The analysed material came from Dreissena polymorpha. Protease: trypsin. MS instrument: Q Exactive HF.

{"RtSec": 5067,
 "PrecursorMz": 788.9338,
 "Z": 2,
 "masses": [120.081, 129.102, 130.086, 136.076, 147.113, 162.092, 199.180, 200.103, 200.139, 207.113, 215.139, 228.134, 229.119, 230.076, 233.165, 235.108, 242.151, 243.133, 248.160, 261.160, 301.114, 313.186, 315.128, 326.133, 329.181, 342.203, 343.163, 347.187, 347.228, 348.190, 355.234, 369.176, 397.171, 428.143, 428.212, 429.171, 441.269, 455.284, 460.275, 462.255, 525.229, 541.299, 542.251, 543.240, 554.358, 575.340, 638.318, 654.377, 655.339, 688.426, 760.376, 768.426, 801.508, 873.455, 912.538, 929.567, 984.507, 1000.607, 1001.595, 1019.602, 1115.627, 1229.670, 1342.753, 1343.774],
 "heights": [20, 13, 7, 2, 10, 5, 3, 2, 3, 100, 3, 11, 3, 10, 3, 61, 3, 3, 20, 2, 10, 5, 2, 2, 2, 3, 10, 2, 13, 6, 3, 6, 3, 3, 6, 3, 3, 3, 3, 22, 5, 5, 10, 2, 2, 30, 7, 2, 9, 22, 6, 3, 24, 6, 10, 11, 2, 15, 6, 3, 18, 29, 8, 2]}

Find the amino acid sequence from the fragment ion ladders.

The precursor m/z of 788.9338 at charge 2+ translates to a neutral mass of 1575.853 Da.

In the y series, reading runs from the C-terminus and begins at water plus a proton (19.018):
y1 147.113: +128.095 = K
y2 248.160: +101.047 = T
y3 347.228: +99.068 = V
y4 462.255: +115.027 = D
y5 575.340: +113.085 = L/I
y6 688.426: +113.086 = L/I
y7 801.508: +113.082 = L/I
y8 929.567: +128.059 = Q
y9 1000.607: +71.040 = A
y11 1229.670: +229.063 = possibly D + N
y12 1342.753: +113.083 = L/I
Last y ion to MH+: 234.11 = possibly A + Y, or F + S, or H + P

Series: b; read from: N-terminus; start: a proton (1.007):
b2 235.108: +234.101 = possibly A + Y, or F + S, or H + P
b3 348.190: +113.082 = L/I

That gives [234.101]L[229.063]AQLLLDVTK; these steps do not settle the rest. Any L could be I.

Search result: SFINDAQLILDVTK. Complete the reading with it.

234.101: SF, 234.100 by calculation
229.063: ND, 229.070 by calculation
Total: 1575.851 Da calculated, 1575.853 Da from the precursor.

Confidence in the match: confident, 99%
Peak assignments: 120.08 -> immonium F; 129.10 -> y1-H2O; 130.09 -> y1-NH3; 147.11 -> y1; 200.10 -> internal-AQ; 200.14 -> internal-IN-CO; 207.11 -> a2; 228.13 -> internal-IN; 229.12 -> internal-LD; 230.08 -> internal-ND; 233.17 -> internal-FI-CO; 235.11 -> b2; 242.15 -> internal-QL; 248.16 -> y2; 261.16 -> internal-FI; 301.11 -> internal-NDA; 313.19 -> internal-AQL; 315.13 -> internal-DAQ; 342.20 -> internal-ILD; 343.16 -> internal-IND; 347.23 -> y3; 348.19 -> b3; 355.23 -> internal-QLI; 428.21 -> internal-DAQL; 429.17 -> internal-NDAQ; 441.27 -> internal-ILDV; 455.28 -> internal-LILD; 462.26 -> y4; 575.34 -> y5; 688.43 -> y6; 801.51 -> y7; 912.54 -> y8-NH3; 929.57 -> y8; 984.51 -> b9-H2O; 1000.61 -> y9; 1229.67 -> y11; 1342.75 -> y12